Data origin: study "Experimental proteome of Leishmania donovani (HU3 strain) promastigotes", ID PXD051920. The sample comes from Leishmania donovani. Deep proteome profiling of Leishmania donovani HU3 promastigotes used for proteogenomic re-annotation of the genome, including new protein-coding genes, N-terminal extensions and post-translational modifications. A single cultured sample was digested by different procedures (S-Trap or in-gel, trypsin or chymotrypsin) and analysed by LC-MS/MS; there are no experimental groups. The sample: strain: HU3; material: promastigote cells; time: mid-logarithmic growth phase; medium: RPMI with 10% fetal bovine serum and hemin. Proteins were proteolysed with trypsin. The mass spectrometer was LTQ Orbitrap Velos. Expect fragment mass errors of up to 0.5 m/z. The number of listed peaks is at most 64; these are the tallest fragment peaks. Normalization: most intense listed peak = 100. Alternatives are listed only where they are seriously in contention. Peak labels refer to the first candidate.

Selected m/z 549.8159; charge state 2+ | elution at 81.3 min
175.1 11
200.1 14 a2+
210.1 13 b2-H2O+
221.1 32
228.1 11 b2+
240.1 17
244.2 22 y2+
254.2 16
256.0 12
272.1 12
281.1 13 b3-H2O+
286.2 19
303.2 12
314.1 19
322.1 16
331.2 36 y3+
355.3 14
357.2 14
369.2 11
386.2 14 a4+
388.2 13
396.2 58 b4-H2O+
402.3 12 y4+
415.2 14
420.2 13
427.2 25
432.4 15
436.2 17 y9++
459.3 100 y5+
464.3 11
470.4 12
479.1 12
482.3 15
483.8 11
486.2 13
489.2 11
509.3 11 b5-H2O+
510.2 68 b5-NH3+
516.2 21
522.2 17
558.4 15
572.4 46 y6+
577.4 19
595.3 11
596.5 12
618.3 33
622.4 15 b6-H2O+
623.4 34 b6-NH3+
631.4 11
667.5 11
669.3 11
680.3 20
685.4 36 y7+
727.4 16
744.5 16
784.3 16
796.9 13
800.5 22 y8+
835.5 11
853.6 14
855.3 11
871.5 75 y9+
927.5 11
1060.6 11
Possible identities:
1. QVADLIGASPK - 99%
PTMs: none
Formula: C48H83N13O16
Monoisotopic mass: 1097.6081 Da
Precursor mass error: +8.3 ppm
Share of listed intensity explained: 48%
Protein: cysteine desulfurase (CGC20_32850, A0A3Q8ICM4)
Species: Leishmania donovani
Measured neutral mass: 1097.617 Da
Order not shown by the fragments: Q1-V2, P10-K11